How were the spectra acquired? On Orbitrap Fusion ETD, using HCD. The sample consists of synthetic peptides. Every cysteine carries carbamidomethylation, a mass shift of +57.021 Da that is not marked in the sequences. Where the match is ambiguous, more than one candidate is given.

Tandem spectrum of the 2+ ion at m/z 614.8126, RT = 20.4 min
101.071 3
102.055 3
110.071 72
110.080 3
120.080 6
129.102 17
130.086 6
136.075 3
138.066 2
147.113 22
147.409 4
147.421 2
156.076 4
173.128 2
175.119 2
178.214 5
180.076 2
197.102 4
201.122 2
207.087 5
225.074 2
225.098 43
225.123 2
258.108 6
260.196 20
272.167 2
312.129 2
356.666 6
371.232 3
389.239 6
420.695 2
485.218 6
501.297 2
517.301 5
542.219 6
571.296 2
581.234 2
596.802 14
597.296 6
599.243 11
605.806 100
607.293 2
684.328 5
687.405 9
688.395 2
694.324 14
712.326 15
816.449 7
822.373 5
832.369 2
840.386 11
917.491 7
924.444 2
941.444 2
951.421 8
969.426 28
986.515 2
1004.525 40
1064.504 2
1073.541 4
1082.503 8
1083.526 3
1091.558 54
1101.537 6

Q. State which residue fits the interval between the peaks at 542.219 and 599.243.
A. Taking the difference yields 57.024, in agreement with glycine (G), residue mass 57.021.

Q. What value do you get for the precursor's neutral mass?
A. 1227.611 Da, where the mass equals 2 times (m/z − 1.00728).

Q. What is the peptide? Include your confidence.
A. HSSTEGLQELK (0.99)

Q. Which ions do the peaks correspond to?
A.
ion	m/z
precursor-18^2	605.806
imm H	110.071
y10	1091.558
b2	225.098
y9	1004.525
b9	969.426
y1	147.113
y2	260.196
y1-18	129.102
b7	712.326
b6	599.243
b8	840.386
y6	687.405
b10	1082.503
b9-18	951.421
y8	917.491
y7	816.449
y1-17	130.086
y3	389.239
b9^2	485.218
b5	542.219
b7^2	356.666
int(QE)	258.108
b2-18	207.087
a7	684.328
y4	517.301
b8-18	822.373
y10-18	1073.541
a2	197.102
y3-18	371.232
imm E	102.055
imm Q	101.071
b8^2	420.695
b10-18	1064.504
b3	312.129
y9-18	986.515
b6-18	581.234
a9	941.444

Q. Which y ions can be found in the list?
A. y1, y2, y3, y4, y6, y7, y8, y9 and y10.

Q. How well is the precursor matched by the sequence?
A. Referenced to the computed m/z of 614.8120, the error is +0.9 ppm.